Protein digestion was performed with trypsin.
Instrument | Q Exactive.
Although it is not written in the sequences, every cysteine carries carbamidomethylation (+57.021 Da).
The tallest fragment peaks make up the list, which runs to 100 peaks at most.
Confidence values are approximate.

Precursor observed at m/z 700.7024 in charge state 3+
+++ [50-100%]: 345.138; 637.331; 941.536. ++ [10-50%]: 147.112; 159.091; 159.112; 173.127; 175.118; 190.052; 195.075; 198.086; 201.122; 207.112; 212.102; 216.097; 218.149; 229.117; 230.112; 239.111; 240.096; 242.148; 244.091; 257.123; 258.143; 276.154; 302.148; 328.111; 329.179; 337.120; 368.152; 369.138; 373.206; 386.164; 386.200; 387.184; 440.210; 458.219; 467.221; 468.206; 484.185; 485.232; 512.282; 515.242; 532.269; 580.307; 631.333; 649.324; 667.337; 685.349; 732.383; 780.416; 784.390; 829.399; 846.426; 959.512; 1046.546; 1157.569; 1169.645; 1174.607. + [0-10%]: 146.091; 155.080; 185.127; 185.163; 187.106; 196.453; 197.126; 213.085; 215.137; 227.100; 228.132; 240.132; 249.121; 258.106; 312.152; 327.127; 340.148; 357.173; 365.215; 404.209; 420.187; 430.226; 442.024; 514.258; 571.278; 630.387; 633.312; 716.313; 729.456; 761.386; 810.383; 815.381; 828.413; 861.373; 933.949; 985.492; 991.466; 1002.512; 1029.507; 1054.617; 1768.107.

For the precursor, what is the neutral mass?
In daltons, 2099.085, from (m/z − 1.00728) × 3.

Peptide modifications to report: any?
The answer is no.

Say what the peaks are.
147.11 -> y1 +K | 276.15 -> y2 +E | 404.21 -> y3 +Q | 532.27 -> y4 +Q | 631.33 -> y5 +V | 732.38 -> y6 +T | 846.43 -> y7 +N | 959.51 -> y8 +L | 1046.55 -> y9 +S | 1174.61 -> y10 +Q | 257.12 -> b2 +QQ | 386.16 -> b3 +E | 485.23 -> b4 +V | 685.35 -> b6 +LS | 258.14 -> y2-H2O | 386.20 -> y3-H2O | 387.18 -> y3-NH3 | 514.26 -> y4-H2O | 515.24 -> y4-NH3 | 828.41 -> y7-H2O | 829.40 -> y7-NH3 | 1029.51 -> y9-NH3 | 1157.57 -> y10-NH3 | 239.11 -> b2-H2O | 240.10 -> b2-NH3 | 368.15 -> b3-H2O | 369.14 -> b3-NH3 | 467.22 -> b4-H2O | 468.21 -> b4-NH3 | 580.31 -> b5-H2O | 667.34 -> b6-H2O | 780.42 -> b7-H2O | 329.18 -> internal-SLQ | 357.17 -> internal-QEV

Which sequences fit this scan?
- QQEVLSLQQSLNTVQQEK, near certain

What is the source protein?
CAP-Gly domain containing linker protein 1 (CLIP1, A0A671VVG4), residues 796 to 813.

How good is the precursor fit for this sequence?
Against the calculated m/z of 700.7026, the error is -0.2 ppm.